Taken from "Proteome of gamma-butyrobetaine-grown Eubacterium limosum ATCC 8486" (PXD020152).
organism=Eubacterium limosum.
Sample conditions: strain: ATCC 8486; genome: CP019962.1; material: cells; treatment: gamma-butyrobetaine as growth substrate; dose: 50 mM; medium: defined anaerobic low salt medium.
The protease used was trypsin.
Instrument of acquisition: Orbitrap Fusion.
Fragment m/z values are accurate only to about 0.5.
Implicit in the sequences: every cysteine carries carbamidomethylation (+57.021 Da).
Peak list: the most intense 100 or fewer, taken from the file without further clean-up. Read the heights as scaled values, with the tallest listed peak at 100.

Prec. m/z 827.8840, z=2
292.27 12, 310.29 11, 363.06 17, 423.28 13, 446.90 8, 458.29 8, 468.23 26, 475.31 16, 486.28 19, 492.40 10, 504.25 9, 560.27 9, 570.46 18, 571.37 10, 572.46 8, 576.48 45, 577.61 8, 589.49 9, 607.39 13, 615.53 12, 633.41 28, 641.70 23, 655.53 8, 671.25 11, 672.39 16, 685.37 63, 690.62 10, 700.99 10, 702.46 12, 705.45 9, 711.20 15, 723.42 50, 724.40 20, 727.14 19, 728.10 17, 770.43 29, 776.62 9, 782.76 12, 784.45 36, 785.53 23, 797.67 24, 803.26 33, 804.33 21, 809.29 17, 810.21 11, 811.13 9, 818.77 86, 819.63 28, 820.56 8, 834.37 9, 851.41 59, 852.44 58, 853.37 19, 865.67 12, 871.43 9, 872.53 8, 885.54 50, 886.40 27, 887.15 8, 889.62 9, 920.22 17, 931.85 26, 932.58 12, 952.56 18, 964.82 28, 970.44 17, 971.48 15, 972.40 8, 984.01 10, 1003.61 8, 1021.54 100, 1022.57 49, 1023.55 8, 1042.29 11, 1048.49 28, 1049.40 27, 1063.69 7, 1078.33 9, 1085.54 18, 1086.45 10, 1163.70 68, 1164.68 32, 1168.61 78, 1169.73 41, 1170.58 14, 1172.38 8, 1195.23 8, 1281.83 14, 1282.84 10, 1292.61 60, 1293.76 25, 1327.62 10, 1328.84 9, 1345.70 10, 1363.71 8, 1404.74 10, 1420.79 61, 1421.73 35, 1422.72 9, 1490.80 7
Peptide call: AYGAEDYTVDFLYK (0.99)
Bonds covered: 11 of 13
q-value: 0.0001
Measured neutral mass: 1653.753 Da
Stretches of unproven order: A1-Y2, Y13-K14
Peak annotations:
  818.77 precursor-H2O²⁺
  1163.70 y9
  685.37 y5
  1420.79 y12
  1292.61 y10
  885.54 y7
  784.45 y6
  1421.73 y12 M+1
  1164.68 y9 M+1
  770.43 b7
  1048.49 y8
  886.40 y7 M+1
  1293.76 y10 M+1
  785.53 y6 M+1
  1085.54 b10
  570.46 y4
  970.44 b9
  363.06 b4
  423.28 y3
  607.39 b6
  292.27 b3
  310.29 y2
  1345.70 b12 or y11-H2O
  1086.45 b10 M+1
  492.40 b5
  1327.62 b12-H2O
  871.43 b8
  1363.71 y11
  1490.80 b13-H2O